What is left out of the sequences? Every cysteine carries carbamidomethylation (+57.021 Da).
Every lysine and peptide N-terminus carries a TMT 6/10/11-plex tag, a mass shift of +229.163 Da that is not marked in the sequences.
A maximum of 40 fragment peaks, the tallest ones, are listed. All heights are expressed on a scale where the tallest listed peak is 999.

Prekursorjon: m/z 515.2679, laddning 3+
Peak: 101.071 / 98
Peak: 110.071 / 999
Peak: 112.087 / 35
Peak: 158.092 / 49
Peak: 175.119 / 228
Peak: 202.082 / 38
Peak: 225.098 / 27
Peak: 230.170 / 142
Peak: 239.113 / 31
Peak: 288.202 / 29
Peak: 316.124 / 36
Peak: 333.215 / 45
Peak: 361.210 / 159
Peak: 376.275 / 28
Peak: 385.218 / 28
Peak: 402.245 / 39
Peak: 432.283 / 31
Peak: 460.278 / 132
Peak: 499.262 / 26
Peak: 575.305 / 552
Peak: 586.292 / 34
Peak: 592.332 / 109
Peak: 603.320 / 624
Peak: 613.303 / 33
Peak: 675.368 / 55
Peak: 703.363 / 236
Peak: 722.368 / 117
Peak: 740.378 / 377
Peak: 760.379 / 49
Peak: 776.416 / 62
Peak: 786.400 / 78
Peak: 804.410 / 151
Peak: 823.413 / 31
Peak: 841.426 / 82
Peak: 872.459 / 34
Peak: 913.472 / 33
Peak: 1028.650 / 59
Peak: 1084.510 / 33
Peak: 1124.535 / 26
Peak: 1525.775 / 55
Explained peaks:
  101.071 immonium Q
  110.071 immonium H
  112.087 immonium R-NH3
  158.092 y1-NH3+
  175.119 y1+
  202.082 internal SN
  225.098 internal HS
  230.170 tag ion
  239.113 internal TH
  288.202 y2+
  316.124 internal SNN
  333.215 a1+
  361.210 b1+
  385.218 y3-NH3+
  402.245 y3+
  432.283 a2+
  460.278 b2+
  499.262 y4-NH3+
  575.305 b3+
  586.292 y5-NH3+
  603.320 y5+
  675.368 a4+
  703.363 b4+
  722.368 y6-H2O+
  740.378 y6+
  776.416 a5+
  786.400 b5-H2O+
  804.410 b5+
  823.413 y7-H2O+
  841.426 y7+
  1084.510 y9+
  1124.535 b8-H2O+
What it could be: {"MVDQTHSNNLR": "99%"}
Modified residues: only the fixed ones
Molecular formula: C60[13C]4H107N20[15N]O21S
Calculated monoisotopic mass: 1542.7776 Da
Precursor mass error: +2.8 ppm
Matched intensity: 92%
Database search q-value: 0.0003
Protein match: Gamma-glutamyltransferase (NEMVEDRAFT_v1g100407, A7S179)
Location: 340-350
Protein's organism: Nematostella vectensis
Order not fixed by the main ion series: S7-N8

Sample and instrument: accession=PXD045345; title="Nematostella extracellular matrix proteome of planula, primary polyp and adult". Taxon: Nematostella vectensis. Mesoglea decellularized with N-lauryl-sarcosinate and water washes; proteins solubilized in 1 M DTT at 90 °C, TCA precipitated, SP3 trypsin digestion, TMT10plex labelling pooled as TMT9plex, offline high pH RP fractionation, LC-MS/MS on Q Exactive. The sample: material: decellularized mesoglea (extracellular matrix). Digestion of the proteins employed trypsin. What were the spectra measured on? Q Exactive.